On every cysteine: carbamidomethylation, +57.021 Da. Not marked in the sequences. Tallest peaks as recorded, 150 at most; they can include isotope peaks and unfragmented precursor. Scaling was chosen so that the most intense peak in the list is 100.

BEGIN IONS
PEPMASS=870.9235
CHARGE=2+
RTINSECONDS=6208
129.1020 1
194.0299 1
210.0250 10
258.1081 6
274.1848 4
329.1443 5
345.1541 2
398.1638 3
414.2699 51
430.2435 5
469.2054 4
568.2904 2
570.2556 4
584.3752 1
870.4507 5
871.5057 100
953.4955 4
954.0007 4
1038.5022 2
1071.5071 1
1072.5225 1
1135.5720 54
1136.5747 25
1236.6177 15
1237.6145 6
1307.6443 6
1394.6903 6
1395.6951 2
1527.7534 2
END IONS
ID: SSTASATPSSYEQLGVR (confidence 90%)
Calculated mass: 1739.8326 Da
Explained intensity: 40%
Bonds covered: 6 of 16
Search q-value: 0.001
Protein match: DUF1654 domain-containing protein (PP_2452, Q88K40)
Precursor neutral mass: 1739.832 Da
Marked peaks:
y2	274.1848
y9	1038.5022
y10	1135.5720
y10^2+	568.2904
y11	1236.6177
y12	1307.6443
y13	1394.6903
b3-H2O	258.1081
b4-H2O	329.1443
y10 isotope	1136.5747
y11 isotope	1237.6145
y13 isotope	1395.6951

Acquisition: The sample was prepared from Pseudomonas putida KT2440. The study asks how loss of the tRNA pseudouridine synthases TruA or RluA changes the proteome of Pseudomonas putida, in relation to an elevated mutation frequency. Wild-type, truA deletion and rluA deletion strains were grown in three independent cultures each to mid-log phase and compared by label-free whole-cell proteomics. Recorded for this sample: strain: PaW85 (KT2440 isogenic); material: whole cells; genotype: rluA deletion; medium: M9 glucose + casamino acids; time: mid-log phase. Protein cleavage by trypsin. Measurements were performed with LTQ Orbitrap XL as the instrument.